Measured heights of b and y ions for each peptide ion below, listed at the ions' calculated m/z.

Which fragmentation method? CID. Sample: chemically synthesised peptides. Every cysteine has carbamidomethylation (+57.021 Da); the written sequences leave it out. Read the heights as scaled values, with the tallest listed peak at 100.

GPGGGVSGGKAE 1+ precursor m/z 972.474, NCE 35
326.146 [2] = b5;
347.193 [4] = y3;
425.214 [7] = b6;
461.235 [12] = y5;
512.246 [7] = b7;
548.267 [30] = y6;
569.268 [5] = b8;
626.289 [9] = b9;
647.336 [2] = y7;
704.357 [11] = y8;
754.384 [100] = b10;
761.379 [24] = y9;
818.400 [50] = y10;
825.421 [72] = b11;
915.453 [16] = y11

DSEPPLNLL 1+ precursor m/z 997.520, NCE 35
569.366 [3] = y5;
639.298 [7] = b6;
666.419 [100] = y6;
753.341 [28] = b7;
795.461 [7] = y7;
866.425 [88] = b8;
882.493 [6] = y8

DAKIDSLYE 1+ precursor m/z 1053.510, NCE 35
315.166 [1] = b3;
428.250 [13] = b4;
543.277 [24] = b5;
630.309 [19] = b6;
739.351 [5] = y6;
743.393 [63] = b7;
867.446 [16] = y7;
906.457 [100] = b8;
938.483 [35] = y8

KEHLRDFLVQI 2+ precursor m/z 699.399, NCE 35
258.145 [2] = b2;
260.160 [5] = y2;
359.229 [3] = y3;
395.204 [1] = b3;
472.313 [1] = y4;
502.300 [1] = y8++;
508.288 [2] = b4;
520.288 [6] = b8++;
569.822 [26] = b9++;
570.830 [16] = y9++;
619.381 [9] = y5;
633.851 [100] = b10++;
635.351 [16] = y10++;
664.389 [7] = b5;
779.416 [13] = b6;
890.509 [6] = y7;
926.484 [9] = b7;
1003.594 [3] = y8;
1039.568 [15] = b8;
1138.637 [35] = b9;
1140.652 [9] = y9;
1269.695 [5] = y10

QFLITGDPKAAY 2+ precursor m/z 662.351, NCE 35
253.118 [4] = y2;
276.134 [5] = b2;
324.155 [2] = y3;
389.218 [35] = b3;
452.250 [2] = y4;
468.245 [3] = y9++;
500.777 [2] = b9++;
502.302 [19] = b4;
524.787 [1] = y10++;
536.295 [8] = b10++;
549.303 [100] = y5;
571.814 [59] = b11++;
598.322 [2] = y11++;
603.350 [18] = b5;
721.352 [59] = y7;
775.398 [45] = b7;
822.399 [92] = y8;
935.483 [38] = y9;
1000.546 [6] = b9;
1048.567 [9] = y10;
1071.583 [10] = b10;
1142.620 [21] = b11

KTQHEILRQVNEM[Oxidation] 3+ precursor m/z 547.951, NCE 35
166.053 [7] = y1;
295.096 [6] = y2;
312.659 [4] = b5++;
369.201 [10] = b6++;
409.139 [14] = y3;
425.743 [9] = b7++;
495.267 [6] = b4;
503.793 [16] = b8++;
508.207 [2] = y4;
509.771 [7] = y8++;
567.823 [7] = b9++;
574.292 [1] = y9++;
617.357 [48] = b10++;
624.310 [4] = b5;
636.266 [3] = y5;
642.822 [2] = y10++;
674.378 [51] = b11++;
737.394 [3] = b6;
738.900 [100] = b12++;
757.375 [10] = y12++;
792.367 [5] = y6;
905.451 [5] = y7;
1018.535 [1] = y8